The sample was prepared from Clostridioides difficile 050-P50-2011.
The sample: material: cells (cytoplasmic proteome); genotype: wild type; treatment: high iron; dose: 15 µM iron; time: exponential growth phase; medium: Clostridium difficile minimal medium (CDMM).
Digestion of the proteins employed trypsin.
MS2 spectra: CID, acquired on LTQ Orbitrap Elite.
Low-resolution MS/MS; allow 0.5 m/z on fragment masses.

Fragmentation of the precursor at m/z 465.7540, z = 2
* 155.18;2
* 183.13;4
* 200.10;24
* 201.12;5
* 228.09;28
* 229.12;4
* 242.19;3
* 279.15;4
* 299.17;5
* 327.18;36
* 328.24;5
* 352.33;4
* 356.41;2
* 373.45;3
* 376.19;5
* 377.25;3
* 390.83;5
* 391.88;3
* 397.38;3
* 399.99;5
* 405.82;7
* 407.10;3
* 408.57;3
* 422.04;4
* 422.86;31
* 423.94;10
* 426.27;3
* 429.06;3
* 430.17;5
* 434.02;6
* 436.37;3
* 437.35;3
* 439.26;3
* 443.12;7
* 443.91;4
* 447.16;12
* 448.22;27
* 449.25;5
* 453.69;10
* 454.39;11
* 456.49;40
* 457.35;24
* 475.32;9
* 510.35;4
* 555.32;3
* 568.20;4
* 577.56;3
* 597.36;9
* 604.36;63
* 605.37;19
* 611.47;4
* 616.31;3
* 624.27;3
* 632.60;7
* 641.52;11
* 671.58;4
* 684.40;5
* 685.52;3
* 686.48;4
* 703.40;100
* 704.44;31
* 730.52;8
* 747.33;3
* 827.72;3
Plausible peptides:
- NLVEVNSR, 99%
PTMs: none; Formula: C38H67N13O14; Precursor error: +0.4 ppm; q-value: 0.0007; Protein: Small ribosomal subunit protein uS4 (rpsD, Q18CI6); Location: 159-166; Stretches of unproven order: N1-L2, N6-R8
Interpreted peaks: a2 = 200.10; b2 = 228.09; a3 = 299.17; b3 = 327.18; y3 = 376.19; b4-17 = 439.26; precursor-18^2+ = 456.49; y4 = 475.32; b5 = 555.32; y5 = 604.36; y5 13C = 605.37; y6-17 = 686.48; y6 = 703.40; y6 13C = 704.44